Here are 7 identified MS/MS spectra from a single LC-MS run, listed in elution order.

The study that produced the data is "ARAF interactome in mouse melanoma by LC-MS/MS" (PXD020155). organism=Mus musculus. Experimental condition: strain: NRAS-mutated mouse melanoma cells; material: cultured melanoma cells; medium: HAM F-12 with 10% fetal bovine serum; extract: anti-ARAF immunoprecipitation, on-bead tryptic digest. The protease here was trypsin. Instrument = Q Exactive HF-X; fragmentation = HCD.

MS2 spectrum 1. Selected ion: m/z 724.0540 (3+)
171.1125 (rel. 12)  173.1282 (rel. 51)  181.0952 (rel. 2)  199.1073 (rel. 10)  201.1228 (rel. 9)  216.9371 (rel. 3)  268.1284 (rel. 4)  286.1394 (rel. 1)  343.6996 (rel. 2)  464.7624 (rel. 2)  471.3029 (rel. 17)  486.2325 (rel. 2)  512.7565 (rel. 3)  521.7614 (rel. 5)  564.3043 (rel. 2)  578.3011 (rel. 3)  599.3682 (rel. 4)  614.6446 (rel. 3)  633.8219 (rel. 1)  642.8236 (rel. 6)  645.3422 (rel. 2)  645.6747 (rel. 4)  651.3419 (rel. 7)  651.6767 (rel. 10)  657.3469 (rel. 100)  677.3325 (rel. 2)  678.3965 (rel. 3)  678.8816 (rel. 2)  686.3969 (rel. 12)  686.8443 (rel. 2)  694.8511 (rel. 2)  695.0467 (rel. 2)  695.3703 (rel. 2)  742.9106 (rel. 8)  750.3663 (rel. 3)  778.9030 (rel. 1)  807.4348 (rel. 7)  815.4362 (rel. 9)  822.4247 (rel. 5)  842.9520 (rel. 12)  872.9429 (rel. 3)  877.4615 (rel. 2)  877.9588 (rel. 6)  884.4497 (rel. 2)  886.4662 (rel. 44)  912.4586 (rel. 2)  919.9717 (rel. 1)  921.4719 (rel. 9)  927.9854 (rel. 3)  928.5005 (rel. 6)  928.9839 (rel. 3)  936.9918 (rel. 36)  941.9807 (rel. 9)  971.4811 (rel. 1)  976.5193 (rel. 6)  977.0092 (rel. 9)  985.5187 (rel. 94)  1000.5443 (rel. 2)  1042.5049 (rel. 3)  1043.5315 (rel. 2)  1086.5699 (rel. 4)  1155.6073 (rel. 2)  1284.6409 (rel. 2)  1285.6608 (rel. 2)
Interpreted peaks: internal PT-CO at 171.1125, a2 at 173.1282, internal PT-H2O at 181.0952, internal PT at 199.1073, b2 at 201.1228, internal PTS-H2O at 268.1284, internal PTS at 286.1394, y6^2 at 343.6996, y8^2 at 464.7624, y4 at 471.3029, internal AEER at 486.2325, y5 at 599.3682, y18^3 at 657.3469, y12^2 at 678.3965, y6 at 686.3969, y19^3 at 695.0467, y13^2 at 742.9106, y14^2 at 807.4348, y7 at 815.4362, y15^2 at 842.9520, y16-H2O^2 at 877.4615, y16-NH3^2 at 877.9588, y16^2 at 886.4662, y17-H2O^2 at 927.9854, y17^2 at 936.9918, b9 at 971.4811, y18-H2O^2 at 976.5193, y18-NH3^2 at 977.0092, y18^2 at 985.5187
First choice: SLPTSAEERISALESQPARK [99%]
Elemental formula: C91H156N28O33 | Error: +0.6 ppm | Cleavages seen: 14 of 19 | Stretches of unproven order: I10-A12, P17-K20

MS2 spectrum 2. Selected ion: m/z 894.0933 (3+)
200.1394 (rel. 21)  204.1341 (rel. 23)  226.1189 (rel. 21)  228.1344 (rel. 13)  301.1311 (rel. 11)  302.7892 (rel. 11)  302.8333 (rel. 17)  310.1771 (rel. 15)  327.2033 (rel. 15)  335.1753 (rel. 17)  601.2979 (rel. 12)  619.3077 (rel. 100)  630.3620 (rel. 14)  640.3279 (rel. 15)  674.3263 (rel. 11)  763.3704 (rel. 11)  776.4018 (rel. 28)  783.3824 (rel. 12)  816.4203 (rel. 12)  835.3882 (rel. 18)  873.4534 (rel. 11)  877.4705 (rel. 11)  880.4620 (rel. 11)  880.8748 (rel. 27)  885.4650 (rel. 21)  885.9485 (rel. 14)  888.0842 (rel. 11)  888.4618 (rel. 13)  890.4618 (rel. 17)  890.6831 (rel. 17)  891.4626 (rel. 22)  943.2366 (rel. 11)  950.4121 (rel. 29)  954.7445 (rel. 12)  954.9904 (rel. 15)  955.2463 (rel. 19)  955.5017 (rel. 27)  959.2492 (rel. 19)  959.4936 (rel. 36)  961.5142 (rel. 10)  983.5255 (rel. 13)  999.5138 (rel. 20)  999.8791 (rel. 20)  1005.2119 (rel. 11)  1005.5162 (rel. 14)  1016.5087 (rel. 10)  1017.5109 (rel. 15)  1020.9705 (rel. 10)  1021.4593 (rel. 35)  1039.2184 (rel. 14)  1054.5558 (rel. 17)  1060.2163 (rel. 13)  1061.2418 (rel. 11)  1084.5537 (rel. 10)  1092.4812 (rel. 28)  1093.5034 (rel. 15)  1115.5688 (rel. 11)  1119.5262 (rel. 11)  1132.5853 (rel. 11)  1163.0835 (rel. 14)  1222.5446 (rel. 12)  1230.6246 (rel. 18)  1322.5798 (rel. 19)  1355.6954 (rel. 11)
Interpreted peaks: y2 at 310.1771, y5-H2O at 601.2979, y5 at 619.3077, b6 at 640.3279, y7 at 835.3882, precursor-H2O^3 at 888.0842, y8 at 950.4121, y18^2 at 1020.9705, y9 at 1021.4593, y10 at 1092.4812, b21-H2O^2 at 1119.5262, b11 at 1230.6246, y12 at 1322.5798
First choice: ISDPQVFSKEVQTEAADSEPPDYK [90%]
Elemental formula: C117H178N28O44 | Error: +1.1 ppm | Cleavages seen: 9 of 23 | Stretches of unproven order: I1-V6, F7-V11, T13-E14, S18-E19, P20-D22, Y23-K24

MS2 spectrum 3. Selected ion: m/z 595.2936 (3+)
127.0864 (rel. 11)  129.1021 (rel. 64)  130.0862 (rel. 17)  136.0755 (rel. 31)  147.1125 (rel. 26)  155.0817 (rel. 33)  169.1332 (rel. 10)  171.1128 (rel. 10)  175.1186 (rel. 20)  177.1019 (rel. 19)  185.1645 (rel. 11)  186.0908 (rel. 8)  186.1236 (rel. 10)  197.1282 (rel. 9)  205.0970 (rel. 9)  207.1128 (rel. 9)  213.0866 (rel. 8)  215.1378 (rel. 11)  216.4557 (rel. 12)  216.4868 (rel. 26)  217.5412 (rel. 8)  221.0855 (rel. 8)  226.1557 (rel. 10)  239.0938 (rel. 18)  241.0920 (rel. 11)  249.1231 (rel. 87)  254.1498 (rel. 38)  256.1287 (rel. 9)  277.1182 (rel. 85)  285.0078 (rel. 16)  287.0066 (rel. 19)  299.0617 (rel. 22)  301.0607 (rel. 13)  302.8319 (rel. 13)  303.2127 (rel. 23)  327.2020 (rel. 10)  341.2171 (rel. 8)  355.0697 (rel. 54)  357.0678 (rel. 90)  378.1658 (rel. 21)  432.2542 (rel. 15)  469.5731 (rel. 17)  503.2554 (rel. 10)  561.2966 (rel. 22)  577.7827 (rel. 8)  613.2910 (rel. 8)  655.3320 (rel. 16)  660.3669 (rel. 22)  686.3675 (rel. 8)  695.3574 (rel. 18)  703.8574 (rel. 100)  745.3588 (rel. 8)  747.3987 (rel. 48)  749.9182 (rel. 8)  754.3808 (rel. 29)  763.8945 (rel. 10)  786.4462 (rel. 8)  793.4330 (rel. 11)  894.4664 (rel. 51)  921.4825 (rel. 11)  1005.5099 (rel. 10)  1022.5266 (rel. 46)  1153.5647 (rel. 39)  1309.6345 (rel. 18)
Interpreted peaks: internal PG-CO at 127.0864, internal PG at 155.0817, y1 at 175.1186, a2 at 249.1231, internal PGV at 254.1498, internal TPG at 256.1287, b2 at 277.1182, y2 at 303.2127, b3 at 378.1658, y3 at 432.2542, y12^3 at 469.5731, y8-NH3^2 at 503.2554, y4 at 561.2966, b6-H2O at 613.2910, y11^2 at 655.3320, y5 at 660.3669, y12^2 at 703.8574, y6 at 747.3987, y13^2 at 754.3808, y7 at 894.4664, y8 at 1022.5266, y9 at 1153.5647
First choice: FETPGVMQFSVEEKR [99%]
Elemental formula: C79H122N20O25S | Error: -1.2 ppm | Cleavages seen: 12 of 14 | Stretches of unproven order: F1-E2, G5-V6

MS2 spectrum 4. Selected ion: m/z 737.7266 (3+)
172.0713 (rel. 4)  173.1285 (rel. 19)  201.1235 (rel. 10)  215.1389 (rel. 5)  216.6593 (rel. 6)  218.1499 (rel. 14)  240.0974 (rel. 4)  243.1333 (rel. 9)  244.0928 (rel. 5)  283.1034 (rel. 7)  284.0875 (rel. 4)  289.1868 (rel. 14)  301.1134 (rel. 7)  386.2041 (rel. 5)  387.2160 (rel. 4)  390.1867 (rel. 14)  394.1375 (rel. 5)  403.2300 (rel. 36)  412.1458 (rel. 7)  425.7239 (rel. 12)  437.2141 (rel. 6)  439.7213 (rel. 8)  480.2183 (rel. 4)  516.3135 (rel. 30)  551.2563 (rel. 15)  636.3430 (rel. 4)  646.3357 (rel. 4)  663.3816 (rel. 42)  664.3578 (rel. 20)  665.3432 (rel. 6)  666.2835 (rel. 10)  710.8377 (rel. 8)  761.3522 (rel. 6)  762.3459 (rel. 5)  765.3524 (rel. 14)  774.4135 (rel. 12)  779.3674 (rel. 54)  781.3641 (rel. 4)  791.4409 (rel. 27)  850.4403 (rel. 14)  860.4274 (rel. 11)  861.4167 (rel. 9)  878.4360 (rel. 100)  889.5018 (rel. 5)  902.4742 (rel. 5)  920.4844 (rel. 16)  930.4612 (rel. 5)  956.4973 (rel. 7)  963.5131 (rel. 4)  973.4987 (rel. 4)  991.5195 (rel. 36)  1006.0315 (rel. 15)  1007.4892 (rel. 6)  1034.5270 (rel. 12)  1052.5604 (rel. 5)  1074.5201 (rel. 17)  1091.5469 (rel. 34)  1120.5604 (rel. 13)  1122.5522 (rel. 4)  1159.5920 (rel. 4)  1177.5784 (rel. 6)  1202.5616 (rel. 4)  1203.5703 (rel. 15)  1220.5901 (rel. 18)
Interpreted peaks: a2 at 173.1285, b2 at 201.1235, b13-NH3^2 at 710.8377, y8 at 889.5018, y17^2 at 956.4973, b9 at 973.4987, y18^2 at 1006.0315, y9 at 1052.5604
First choice: TVVTVREGMSVYDSLDKALK [90%]
Elemental formula: C96H163N25O32S | Error: -1.7 ppm | Cleavages seen: 5 of 19 | Stretches of unproven order: T1-V2, T4-M9, S10-V11, D13-K20
Probable second peptide in the scan: LGEHNIDVLEGNEQFINAAK (3+, m/z 737.71): y2 at 218.1499, y3 at 289.1868, y4 at 403.2300, b4 at 437.2141, y5 at 516.3135, b5 at 551.2563, y6 at 663.3816, b7 at 779.3674, y7 at 791.4409, b8 at 878.4360, y8 at 920.4844, b9 at 991.5195, y9 at 1034.5270, y10 at 1091.5469, b10 at 1120.5604, b11 at 1177.5784, y11 at 1220.5901

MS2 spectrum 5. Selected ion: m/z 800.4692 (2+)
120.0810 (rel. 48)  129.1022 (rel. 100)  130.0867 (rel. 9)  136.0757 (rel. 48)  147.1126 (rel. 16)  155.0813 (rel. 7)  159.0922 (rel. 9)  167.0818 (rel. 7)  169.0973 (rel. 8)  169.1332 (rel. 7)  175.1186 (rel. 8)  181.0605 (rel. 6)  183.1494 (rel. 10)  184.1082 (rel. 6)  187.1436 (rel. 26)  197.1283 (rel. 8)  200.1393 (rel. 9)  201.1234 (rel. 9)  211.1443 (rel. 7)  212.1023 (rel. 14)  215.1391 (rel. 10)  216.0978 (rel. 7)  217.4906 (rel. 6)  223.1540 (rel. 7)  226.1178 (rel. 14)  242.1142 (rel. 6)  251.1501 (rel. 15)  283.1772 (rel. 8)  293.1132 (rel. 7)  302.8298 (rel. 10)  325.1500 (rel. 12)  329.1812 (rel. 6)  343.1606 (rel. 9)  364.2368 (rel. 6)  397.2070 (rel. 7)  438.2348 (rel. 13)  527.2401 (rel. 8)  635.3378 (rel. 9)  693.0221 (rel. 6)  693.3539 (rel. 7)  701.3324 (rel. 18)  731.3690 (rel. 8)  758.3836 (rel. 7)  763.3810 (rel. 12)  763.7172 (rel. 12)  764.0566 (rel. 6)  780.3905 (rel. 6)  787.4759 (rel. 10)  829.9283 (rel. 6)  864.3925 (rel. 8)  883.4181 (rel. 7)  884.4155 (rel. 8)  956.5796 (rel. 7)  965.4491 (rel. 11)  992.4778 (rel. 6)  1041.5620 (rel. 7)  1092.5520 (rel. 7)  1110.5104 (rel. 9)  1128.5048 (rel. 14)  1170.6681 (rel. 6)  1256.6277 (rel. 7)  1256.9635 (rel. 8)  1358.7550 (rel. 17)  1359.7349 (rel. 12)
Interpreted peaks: y1 at 175.1186, y8 at 956.5796, y10 at 1170.6681, y12 at 1358.7550
First choice: KLSTDVDLIVEVLR [90%]
Elemental formula: C71H126N18O23 | Error: -0.3 ppm | Cleavages seen: 4 of 13 | Stretches of unproven order: K1-L2, S3-T4, D5-V6, D7-L13

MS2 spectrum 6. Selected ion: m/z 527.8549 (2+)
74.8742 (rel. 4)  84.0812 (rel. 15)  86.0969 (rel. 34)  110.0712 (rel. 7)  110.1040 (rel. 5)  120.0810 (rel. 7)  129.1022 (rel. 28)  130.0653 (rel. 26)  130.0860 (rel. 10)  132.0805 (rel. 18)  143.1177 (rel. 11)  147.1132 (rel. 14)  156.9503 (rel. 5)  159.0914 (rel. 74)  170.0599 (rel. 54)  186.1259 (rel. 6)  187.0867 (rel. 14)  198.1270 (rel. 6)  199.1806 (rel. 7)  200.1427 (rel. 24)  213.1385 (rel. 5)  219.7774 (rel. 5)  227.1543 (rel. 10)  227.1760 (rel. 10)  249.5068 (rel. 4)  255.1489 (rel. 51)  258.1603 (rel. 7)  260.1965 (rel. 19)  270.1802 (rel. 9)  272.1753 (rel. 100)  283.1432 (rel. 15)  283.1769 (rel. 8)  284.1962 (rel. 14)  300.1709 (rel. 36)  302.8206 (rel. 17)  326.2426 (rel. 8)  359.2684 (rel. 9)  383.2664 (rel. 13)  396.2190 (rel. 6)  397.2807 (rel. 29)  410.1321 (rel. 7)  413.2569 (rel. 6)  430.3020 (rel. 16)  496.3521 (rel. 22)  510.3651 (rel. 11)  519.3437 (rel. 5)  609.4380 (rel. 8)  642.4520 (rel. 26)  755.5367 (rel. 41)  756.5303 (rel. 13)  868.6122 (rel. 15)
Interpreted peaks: Imm-K-NH3 at 84.0812, Imm-L/I at 86.0969, y1-H2O at 129.1022, y1-NH3 at 130.0860, y1 at 147.1132, Imm-W at 159.0914, internal LL-CO at 199.1806, internal LL at 227.1760, y2 at 260.1965, internal VAV at 270.1802, a2 at 272.1753, internal LVA at 284.1962, b2 at 300.1709, internal LLV at 326.2426, y3 at 359.2684, internal LVAV at 383.2664, internal LLVA at 397.2807, b3 at 413.2569, y4 at 430.3020, precursor-NH3^2 at 519.3437, y6 at 642.4520, y7 at 755.5367, y8 at 868.6122
First choice: WLLLVAVLK [99%]
Elemental formula: C54H91N11O10 | Error: +0.2 ppm | Cleavages seen: 7 of 8 | Stretches of unproven order: L4-V5

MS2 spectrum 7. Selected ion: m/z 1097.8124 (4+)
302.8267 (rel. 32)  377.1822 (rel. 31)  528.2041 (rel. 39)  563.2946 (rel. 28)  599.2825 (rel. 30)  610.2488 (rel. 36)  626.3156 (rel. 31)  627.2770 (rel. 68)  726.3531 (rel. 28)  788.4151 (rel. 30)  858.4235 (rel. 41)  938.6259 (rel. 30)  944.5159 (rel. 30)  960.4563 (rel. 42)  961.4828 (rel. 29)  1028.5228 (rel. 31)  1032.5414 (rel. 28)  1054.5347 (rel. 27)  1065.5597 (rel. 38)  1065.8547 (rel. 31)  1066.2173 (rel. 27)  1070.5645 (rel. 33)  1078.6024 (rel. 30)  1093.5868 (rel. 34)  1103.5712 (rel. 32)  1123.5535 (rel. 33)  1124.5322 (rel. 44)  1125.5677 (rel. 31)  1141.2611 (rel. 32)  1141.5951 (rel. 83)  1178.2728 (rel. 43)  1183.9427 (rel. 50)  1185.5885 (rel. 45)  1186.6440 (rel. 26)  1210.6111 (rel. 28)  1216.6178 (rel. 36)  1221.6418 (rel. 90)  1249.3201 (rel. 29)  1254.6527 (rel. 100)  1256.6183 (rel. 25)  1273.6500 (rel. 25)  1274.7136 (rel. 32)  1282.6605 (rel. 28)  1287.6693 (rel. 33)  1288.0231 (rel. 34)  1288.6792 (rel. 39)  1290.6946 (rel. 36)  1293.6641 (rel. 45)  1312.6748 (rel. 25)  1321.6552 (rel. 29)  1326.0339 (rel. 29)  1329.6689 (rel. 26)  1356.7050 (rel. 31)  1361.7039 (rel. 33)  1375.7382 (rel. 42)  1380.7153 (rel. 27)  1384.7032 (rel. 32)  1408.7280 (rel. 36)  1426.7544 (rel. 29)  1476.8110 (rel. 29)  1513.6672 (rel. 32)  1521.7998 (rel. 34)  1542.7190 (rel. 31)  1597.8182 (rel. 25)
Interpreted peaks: internal YNV at 377.1822, b4 at 528.2041, a5 at 599.2825, b5-NH3 at 610.2488, b5 at 627.2770, b6 at 726.3531, y7 at 788.4151, y8 at 944.5159, y27^3 at 1065.5597, y29^3 at 1141.2611, y29^3 M+1 at 1141.5951, y30^3 at 1183.9427, y31^3 at 1221.6418, y32^3 at 1254.6527, y33^3 at 1287.6693, b11-NH3 at 1290.6946, y23^2 at 1361.7039, y12 at 1408.7280, y13 at 1521.7998, y27^2 at 1597.8182
First choice: SYYNVVLQNILETEHEYSKELQSVLSTYLRPLQTSDK [90%]
Elemental formula: C196H307N49O65 | Error: -0.4 ppm | Cleavages seen: 11 of 36 | Stretches of unproven order: S1-N4, N9-I10, L11-E14, H15-V24, S26-L29, P31-K37